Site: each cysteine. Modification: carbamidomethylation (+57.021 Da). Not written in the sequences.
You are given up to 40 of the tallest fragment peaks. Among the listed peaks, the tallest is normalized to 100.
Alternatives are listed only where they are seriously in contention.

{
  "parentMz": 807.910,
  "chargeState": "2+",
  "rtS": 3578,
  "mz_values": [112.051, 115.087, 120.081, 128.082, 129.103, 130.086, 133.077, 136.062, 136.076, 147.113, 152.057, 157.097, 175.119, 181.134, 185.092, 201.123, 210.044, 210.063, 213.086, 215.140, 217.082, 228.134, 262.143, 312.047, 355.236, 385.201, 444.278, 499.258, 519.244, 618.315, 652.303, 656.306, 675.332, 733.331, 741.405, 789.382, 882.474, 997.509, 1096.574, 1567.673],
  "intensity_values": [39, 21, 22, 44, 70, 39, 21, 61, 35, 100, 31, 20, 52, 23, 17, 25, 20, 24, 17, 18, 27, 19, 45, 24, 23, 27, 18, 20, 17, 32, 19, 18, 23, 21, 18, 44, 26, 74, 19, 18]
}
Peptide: NRAGEQILDVQEDK [0.99]
Monoisotopic mass: 1613.8009 Da; Share of listed intensity explained: 43%; Bond coverage: 7 of 13; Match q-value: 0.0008; Protein: Eukaryotic translation initiation factor 3 subunit G (eif-3.G, Q19706); Protein positions: 103-116; Observed mass: 1613.805 Da; Order not fixed by the main ion series: N1-Q6, Q11-E12
Identified fragments:
y1	147.113
b9	997.509
y1-H2O	129.103
y2	262.143
y1-NH3	130.086
y5	618.315
b7++	385.201
b8	882.474
internal QIL	355.236
y6	733.331
b9++	499.258
b10	1096.574
b6	656.306
y4	519.244

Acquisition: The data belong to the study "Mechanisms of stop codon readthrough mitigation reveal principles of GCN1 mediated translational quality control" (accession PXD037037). The study covers Caenorhabditis elegans and Homo sapiens. Enzymatic digestion was performed using trypsin. The fragmentation method was HCD, and the measurements were made on Q Exactive HF.